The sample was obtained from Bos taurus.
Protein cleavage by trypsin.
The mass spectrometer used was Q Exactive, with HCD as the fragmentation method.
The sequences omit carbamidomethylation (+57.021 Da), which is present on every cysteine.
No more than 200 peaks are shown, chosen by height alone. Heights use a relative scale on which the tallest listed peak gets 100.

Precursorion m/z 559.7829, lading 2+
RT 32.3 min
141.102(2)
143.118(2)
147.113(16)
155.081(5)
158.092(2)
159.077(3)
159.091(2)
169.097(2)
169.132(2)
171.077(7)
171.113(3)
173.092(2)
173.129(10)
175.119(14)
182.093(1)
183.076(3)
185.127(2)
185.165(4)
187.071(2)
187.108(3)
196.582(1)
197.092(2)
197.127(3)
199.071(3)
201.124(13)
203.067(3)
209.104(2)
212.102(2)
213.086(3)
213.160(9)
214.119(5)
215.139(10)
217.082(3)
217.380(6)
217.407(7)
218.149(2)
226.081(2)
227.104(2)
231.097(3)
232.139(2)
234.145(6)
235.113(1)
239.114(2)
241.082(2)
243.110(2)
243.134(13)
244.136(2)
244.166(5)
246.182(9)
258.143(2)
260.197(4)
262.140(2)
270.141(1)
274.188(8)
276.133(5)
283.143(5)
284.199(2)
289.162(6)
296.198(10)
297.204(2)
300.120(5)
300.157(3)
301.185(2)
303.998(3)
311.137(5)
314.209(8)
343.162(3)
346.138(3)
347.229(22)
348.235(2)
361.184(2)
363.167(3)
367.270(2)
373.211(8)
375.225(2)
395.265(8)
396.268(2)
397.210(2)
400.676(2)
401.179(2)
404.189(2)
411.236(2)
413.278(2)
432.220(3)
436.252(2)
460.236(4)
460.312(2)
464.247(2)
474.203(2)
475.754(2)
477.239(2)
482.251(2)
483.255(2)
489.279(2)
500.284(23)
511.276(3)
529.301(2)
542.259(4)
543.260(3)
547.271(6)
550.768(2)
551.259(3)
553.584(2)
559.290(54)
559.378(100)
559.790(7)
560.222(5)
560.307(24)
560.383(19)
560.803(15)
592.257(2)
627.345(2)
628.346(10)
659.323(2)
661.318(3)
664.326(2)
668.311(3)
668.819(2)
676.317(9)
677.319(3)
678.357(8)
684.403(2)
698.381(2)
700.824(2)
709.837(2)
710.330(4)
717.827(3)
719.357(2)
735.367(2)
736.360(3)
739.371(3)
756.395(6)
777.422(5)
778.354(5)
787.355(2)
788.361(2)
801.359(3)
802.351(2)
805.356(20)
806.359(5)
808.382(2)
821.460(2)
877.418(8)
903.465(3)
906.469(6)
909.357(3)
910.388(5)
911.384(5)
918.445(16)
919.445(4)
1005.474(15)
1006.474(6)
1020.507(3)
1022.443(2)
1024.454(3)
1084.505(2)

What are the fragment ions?
147.113 y1, 373.211 y3, 460.236 y4, 547.271 y5, 676.317 y6, 805.356 y7, 918.445 y8, 1005.474 y9, 201.124 b2, 314.209 b3, 659.323 b6, 258.143 y2-H2O, 787.355 y7-H2O, 296.198 b3-H2O, 173.129 a2, 297.204 b3-H2O+i, 677.319 y6+i, 788.361 y7-H2O+i, 806.359 y7+i, 919.445 y8+i, 1006.474 y9+i

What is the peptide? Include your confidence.
1. LSIEESSPEK (confidence 99%)
Further peaks fit a co-eluting peptide: VNEVNQFAAK, 2+, precursor 560.29. Ions: 214.119 b2, 218.149 y2, 343.162 b3, 678.357 y6, 777.422 y7, 906.469 y8, 1020.507 y9